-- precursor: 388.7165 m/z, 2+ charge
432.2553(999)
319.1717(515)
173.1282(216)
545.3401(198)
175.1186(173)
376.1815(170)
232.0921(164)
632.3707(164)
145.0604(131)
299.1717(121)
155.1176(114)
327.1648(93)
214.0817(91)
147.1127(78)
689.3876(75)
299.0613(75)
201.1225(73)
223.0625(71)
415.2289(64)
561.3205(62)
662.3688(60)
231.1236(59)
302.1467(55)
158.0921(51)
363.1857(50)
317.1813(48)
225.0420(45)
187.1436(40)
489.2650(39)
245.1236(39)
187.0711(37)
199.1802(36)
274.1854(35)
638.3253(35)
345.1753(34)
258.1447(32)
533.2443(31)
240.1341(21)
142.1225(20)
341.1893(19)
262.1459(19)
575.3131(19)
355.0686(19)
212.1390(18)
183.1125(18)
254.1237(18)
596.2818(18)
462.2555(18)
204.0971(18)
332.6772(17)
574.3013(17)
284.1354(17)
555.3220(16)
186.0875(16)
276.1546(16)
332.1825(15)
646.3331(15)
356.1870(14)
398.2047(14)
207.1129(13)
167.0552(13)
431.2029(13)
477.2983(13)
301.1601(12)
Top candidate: SGSIIGSR [0.99]
PTMs: none; Elemental formula: C31H57N11O12; Monoisotopic mass: 775.4188 Da; Intensity explained: 68%; Cleavages seen: 6 of 7; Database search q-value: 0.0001; Measured neutral mass: 775.418 Da; Order not shown by the fragments: G6-S7
Fragment ions:
- 145.0604: b2
- 158.0921: y1-NH3
- 173.1282: internal-SI-CO
- 175.1186: y1
- 183.1125: internal-SI-H2O
- 201.1225: internal-SI
- 204.0971: a3
- 214.0817: b3-H2O
- 232.0921: b3
- 240.1341: internal-GSI-H2O
- 245.1236: y2-NH3
- 258.1447: internal-GSI
- 301.1601: y3-H2O
- 302.1467: y3-NH3
- 317.1813: a4
- 319.1717: y3
- 327.1648: b4-H2O
- 345.1753: b4
- 415.2289: y4-NH3
- 432.2553: y4
- 545.3401: y5
- 632.3707: y6
- 689.3876: y7

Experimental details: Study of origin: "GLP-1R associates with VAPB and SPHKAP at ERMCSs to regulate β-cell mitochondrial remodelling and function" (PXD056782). The analysed material came from Rattus norvegicus. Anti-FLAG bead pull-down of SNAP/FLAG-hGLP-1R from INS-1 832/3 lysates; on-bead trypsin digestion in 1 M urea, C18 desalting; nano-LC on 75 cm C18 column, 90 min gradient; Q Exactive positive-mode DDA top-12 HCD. Protease used: trypsin. Instrument = Q Exactive; fragmentation = HCD.